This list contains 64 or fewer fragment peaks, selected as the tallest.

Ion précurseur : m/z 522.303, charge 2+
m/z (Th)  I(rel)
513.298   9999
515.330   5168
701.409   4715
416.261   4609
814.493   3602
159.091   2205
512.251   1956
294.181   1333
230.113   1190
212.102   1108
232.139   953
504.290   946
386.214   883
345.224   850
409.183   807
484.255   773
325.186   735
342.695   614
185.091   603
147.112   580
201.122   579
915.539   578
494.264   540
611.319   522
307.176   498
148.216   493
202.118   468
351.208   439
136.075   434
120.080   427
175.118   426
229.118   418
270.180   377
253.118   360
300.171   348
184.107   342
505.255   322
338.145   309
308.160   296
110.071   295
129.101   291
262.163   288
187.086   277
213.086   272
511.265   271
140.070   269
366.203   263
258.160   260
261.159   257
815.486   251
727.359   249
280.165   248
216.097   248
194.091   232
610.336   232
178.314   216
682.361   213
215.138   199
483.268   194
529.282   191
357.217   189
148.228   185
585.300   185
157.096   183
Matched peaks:
  159.09 imm W
  175.12 y1
  202.12 a2
  212.10 b2-H2O
  213.09 b2-NH3
  215.14 TL internal
  230.11 b2
  232.14 y2
  300.17 LW internal
  325.19 b3-H2O
  342.70 y6-NH3^2+
  345.22 y3
  351.21 y6^2+
  416.26 y4
  511.27 b4-H2O
  512.25 b4-NH3
  513.30 prec-H2O^2+
  515.33 y5
  529.28 b4
  610.34 b5-H2O
  611.32 b5-NH3
  682.36 b6-NH3
  701.41 y6
  814.49 y7
  915.54 y8
Plausible peptides: {"QTLWVALGR": "99%"}
Modified residues: none | Theoretical neutral mass: 1042.5924 Da | Matched intensity: 72% | Cleavages seen: 8 of 8 | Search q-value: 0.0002 | Precursor neutral mass: 1042.591 Da | Stretches of unproven order: none

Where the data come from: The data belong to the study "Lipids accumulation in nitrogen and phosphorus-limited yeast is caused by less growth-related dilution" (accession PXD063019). The study covers Yarrowia lipolytica and Rhodotorula toruloides. Sample conditions: strain: IFO0880; material: cells; method: label-free data-dependent acquisition, Orbitrap Fusion Lumos. Digestion of the proteins employed trypsin. Fragmentation | HCD.